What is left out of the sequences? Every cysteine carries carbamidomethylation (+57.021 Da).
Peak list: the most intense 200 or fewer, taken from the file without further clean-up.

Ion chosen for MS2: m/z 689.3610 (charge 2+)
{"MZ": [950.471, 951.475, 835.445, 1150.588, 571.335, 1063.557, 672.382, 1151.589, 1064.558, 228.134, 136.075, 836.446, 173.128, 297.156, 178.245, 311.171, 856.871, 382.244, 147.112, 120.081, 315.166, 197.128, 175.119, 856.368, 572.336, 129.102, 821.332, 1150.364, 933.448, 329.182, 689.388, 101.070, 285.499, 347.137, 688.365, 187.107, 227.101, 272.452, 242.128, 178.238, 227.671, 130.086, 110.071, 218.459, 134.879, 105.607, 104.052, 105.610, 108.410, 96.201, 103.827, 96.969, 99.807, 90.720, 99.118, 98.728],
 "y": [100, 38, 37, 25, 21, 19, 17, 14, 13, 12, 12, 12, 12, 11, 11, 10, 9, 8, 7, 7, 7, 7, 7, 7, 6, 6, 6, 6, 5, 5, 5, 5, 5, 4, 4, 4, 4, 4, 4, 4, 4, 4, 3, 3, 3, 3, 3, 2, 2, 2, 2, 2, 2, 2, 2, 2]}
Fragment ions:
101.070  a2
136.075  immonium Y
175.119  y1
187.107  internal VS
228.134  b3
297.156  b4-H2O
315.166  b4
571.335  y4
572.336  y4 iso1
672.382  y5
835.445  y6
836.446  y6 iso1
933.448  y7-NH3
950.471  y7
951.475  y7 iso1
1063.557  y8
1064.558  y8 iso1
1150.588  y9
1151.589  y9 iso1
Best hit: AGVSLN[Deamidated]YTPWLR (confidence 99%)
Mods: deamidation on N6
Formula: C64H96N16O18
Precursor error: -1.0 ppm
Observed mass: 1376.707 Da
Order taken from the database: A1-V3, P9-L11

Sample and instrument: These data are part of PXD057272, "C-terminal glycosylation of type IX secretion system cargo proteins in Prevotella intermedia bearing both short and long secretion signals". The sample analysed here came from Prevotella intermedia ATCC 25611 = DSM 20706. Digestion protease: trypsin. Instrument and fragmentation method: Orbitrap Fusion Lumos, HCD.